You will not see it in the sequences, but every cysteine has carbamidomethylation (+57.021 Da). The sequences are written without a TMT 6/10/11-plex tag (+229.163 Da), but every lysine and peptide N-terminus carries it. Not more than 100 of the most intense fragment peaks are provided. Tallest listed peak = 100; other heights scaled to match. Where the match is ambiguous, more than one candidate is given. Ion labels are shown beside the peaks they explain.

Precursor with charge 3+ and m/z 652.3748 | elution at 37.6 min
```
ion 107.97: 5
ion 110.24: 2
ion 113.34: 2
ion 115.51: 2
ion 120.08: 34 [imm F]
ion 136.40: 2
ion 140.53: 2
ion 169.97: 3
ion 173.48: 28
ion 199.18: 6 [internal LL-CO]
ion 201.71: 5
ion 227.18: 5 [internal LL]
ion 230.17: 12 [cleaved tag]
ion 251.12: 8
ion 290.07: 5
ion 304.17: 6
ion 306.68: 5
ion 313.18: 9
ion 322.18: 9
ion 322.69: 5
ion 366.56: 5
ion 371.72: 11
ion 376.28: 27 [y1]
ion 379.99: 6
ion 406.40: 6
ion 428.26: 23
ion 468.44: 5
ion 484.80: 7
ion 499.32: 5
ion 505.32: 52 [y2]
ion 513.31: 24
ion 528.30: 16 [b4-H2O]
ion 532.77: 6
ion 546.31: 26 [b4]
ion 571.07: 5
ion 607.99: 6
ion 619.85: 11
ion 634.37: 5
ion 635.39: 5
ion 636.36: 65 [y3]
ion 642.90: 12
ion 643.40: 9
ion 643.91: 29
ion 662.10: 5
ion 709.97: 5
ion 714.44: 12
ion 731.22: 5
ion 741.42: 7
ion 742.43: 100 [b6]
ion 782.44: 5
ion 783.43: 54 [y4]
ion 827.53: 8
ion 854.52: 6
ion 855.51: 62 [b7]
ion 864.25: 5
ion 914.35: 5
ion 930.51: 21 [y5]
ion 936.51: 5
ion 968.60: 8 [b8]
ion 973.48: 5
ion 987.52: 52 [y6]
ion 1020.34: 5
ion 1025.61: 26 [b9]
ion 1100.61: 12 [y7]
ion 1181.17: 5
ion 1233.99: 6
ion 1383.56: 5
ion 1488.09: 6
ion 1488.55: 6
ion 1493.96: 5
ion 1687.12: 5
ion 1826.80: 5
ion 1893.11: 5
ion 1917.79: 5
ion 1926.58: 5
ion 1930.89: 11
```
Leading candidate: GATSPVLLGFFMEK (confidence 0.99)
Mods: only the fixed ones
Formula: C86[13C]8H149N17[15N]2O23S
Calculated monoisotopic mass: 1954.1004 Da
Precursor mass error: +1.1 ppm
Share of listed intensity explained: 58%
Backbone bonds with an ion: 9 of 13
From protein: Protein disulfide-isomerase (PDI, O48949)
Taxon: Chlamydomonas reinhardtii
Observed mass: 1954.103 Da

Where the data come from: Taxonomy: Chlamydomonas reinhardtii. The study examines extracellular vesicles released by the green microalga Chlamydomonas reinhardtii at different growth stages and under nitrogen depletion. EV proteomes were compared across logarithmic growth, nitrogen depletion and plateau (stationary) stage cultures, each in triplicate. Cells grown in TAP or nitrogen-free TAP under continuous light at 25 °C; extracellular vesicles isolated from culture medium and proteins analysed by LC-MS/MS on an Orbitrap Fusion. The sample was digested using trypsin. Note that the data were acquired on Orbitrap Fusion with HCD fragmentation.